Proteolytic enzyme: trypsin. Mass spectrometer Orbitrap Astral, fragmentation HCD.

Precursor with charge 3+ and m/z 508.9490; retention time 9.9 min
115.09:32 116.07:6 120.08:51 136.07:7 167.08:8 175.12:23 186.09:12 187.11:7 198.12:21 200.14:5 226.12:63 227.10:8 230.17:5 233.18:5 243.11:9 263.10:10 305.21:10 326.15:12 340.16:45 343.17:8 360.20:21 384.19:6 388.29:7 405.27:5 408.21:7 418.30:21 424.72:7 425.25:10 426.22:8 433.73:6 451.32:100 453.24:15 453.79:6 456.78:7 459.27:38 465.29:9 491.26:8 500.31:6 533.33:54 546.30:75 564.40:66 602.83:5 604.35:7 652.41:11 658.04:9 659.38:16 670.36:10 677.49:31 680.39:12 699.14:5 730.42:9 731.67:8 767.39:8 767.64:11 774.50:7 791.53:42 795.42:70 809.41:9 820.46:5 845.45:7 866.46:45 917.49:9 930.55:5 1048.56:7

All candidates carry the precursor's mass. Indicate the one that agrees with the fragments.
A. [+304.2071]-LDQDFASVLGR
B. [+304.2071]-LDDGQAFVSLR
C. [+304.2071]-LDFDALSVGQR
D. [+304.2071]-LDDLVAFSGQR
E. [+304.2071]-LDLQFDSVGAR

Answer: C, [+304.2071]-LDFDALSVGQR. Number of matched b and y ions: 3 for A, 4 for B, 12 for C, 4 for D and 3 for E.

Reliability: very strong
Explained peaks: 120.08 immonium F | 175.12 y1 | 305.21 whole tag | 343.17 y3-17 | 360.20 y3 | 418.30 b1 | 459.27 y4 | 533.33 b2 | 546.30 y5 | 652.41 a3 | 659.38 y6 | 680.39 b3 | 730.42 y7 | 795.42 b4 | 845.45 y8 | 866.46 b5 | 1048.56 b7-18